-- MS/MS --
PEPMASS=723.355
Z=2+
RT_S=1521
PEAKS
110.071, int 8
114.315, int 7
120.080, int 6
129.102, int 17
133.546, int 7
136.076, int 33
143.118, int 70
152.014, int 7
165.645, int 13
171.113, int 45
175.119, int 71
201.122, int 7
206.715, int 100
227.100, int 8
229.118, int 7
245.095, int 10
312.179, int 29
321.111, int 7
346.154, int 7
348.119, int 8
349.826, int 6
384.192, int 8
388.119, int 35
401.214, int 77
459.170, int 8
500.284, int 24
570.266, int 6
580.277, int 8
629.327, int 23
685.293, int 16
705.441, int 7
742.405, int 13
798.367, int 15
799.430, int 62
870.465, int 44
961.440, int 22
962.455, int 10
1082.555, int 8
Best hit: AVEEM(+15.99)AGIEVPER
Confidence: firm, 99%
Mods: oxidation on M5
Intensity explained: 53%
Backbone bonds with an ion: 8 of 12
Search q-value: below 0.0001
Taxon: Pyrococcus furiosus
Measured neutral mass: 1444.695 Da
Stretches of unproven order: A1-V2, E3-M5, P11-E12
Peak labels: 175.119 = y1 | 401.214 = y3 | 500.284 = y4 | 629.327 = y5 | 742.405 = y6 | 799.430 = y7 | 870.465 = y8 | 171.113 = b2 | 384.192 = y3-NH3 | 1082.555 = y10-CH4SO | 143.118 = a2 | 201.122 = internal VE-CO | 229.118 = internal VE

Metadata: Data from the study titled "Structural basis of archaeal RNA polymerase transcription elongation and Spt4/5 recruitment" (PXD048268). Sample: Pyrococcus furiosus. Recorded for this sample: material: His-tag affinity eluate from cell lysate; genotype: His-tagged rpoD (RNA polymerase subunit D); treatment: pulldown bait: His-tagged RNA polymerase; time: 12 hours growth; medium: half-strength SME with yeast extract, peptone, pyruvate; setting: 95 °C, anaerobic. Proteolysis was carried out with trypsin. The mass spectrometer was Q Exactive HF.